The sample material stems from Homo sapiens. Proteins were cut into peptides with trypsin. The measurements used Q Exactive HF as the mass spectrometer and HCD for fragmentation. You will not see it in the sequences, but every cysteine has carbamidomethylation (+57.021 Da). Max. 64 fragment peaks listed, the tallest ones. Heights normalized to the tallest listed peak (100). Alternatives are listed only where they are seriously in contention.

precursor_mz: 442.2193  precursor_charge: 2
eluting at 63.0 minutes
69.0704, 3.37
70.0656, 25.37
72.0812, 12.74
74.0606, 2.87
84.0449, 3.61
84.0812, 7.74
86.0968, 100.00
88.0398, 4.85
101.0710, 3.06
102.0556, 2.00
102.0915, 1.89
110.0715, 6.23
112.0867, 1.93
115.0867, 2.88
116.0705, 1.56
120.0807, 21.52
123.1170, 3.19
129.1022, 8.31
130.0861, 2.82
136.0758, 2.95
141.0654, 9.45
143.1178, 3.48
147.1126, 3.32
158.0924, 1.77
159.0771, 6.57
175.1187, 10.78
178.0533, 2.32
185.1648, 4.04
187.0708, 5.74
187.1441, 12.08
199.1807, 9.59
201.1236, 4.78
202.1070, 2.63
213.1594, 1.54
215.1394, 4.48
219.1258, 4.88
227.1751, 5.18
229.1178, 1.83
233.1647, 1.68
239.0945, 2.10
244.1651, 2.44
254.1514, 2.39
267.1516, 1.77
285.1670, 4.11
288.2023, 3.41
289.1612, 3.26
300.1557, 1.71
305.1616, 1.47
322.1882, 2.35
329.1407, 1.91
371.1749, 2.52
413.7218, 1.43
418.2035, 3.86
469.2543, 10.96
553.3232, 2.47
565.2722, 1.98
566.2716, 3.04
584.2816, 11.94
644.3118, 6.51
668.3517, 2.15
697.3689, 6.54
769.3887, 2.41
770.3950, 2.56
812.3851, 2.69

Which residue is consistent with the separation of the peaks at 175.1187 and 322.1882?
It works out to 147.0695, which fits phenylalanine (F) (residue mass 147.0684).

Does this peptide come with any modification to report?
No, there is none to report.

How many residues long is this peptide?
A total of 7 residues.

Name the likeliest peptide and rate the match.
{"ADLDFFR": "high"}

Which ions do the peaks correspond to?
86.0968 L/I immonium | 88.0398 D immonium | 112.0867 R-NH3 immonium | 120.0807 F immonium | 158.0924 y1-NH3 | 159.0771 a2 | 175.1187 y1 | 187.0708 b2 | 201.1236 int DL-CO | 229.1178 int DL | 300.1557 b3 | 305.1616 y2-NH3 | 322.1882 y2 | 469.2543 y3 | 566.2716 y4-H2O | 584.2816 y4 | 697.3689 y5 | 812.3851 y6